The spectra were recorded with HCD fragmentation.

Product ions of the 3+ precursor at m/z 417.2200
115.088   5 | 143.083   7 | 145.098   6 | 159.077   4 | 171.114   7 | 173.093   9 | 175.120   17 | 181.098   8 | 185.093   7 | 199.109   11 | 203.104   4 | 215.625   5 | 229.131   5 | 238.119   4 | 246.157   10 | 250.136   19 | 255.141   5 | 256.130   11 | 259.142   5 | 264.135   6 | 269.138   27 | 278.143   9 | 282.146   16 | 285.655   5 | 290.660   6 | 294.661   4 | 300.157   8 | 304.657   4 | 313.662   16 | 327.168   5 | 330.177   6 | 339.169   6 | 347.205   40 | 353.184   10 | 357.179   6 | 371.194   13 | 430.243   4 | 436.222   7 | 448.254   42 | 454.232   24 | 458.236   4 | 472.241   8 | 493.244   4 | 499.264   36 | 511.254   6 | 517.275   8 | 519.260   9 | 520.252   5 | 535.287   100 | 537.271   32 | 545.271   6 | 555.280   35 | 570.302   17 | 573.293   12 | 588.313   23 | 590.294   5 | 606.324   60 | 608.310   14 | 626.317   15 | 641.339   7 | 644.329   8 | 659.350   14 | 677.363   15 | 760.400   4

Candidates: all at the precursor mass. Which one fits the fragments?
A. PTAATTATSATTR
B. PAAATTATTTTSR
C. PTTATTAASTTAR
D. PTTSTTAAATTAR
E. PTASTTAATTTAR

C, that is, PTTATTAASTTAR. Matches (b and y ions) = 4 for A, 1 for B, 13 for C, 6 for D and 6 for E.

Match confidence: confident
Assigned peaks:
- 115.088: int AA-CO
- 143.083: int AA
- 145.098: int TA-CO
- 159.077: int AS
- 171.114: a2
- 173.093: int TA
- 175.120: y1
- 181.098: b2-H2O
- 185.093: int TT-H2O
- 199.109: b2
- 203.104: int TT
- 215.625: y4-H2O++
- 229.131: y2-NH3
- 246.157: y2
- 259.142: y5-H2O++
- 282.146: b3-H2O
- 294.661: y6-H2O++
- 300.157: b3
- 330.177: y3-NH3
- 347.205: y3
- 353.184: b4-H2O
- 371.194: b4
- 430.243: y4-H2O
- 448.254: y4
- 454.232: b5-H2O
- 472.241: b5
- 517.275: y5-H2O
- 535.287: y5
- 555.280: b6-H2O
- 573.293: b6
- 588.313: y6-H2O
- 606.324: y6
- 626.317: b7-H2O
- 644.329: b7
- 659.350: y7-H2O
- 677.363: y7
- 760.400: y8-H2O